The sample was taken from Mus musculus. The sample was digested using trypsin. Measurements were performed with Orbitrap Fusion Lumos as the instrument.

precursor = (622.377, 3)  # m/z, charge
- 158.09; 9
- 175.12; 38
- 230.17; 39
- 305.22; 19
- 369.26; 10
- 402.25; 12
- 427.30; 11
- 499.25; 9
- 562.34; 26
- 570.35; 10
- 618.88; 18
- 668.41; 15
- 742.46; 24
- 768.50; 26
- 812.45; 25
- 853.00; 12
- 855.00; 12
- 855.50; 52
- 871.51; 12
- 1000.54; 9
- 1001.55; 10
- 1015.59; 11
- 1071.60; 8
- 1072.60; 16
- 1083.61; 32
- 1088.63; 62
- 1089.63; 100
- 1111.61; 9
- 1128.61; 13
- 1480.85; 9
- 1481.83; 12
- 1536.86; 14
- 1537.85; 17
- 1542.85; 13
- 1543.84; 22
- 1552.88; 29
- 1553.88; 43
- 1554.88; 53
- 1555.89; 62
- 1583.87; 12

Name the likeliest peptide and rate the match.
#1 (tmtpro)-K(tmtpro)QEELVQQVR: 99%

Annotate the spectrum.
y1+: 175.12
y3+: 402.25
y6+: 742.46
y7+: 871.51
y8+: 1000.54
y9+: 1128.61
b1++: 369.26
b4++: 562.34
b5++: 618.88
b6++: 668.41
y1-NH3+: 158.09
tag ion: 305.22
y8+ isotope: 1001.55

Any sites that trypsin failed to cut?
1, on the C-terminal side of K1.

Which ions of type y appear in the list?
y1, y3, y6, y7, y8 and y9.

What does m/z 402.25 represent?
At m/z 402.25 the ion is y3+, which denotes the last 3 residues (QVR), charge 1+.

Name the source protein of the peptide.
Methyl-CpG-binding domain protein 3 (Mbd3, Q9Z2D8), residues 227 to 236.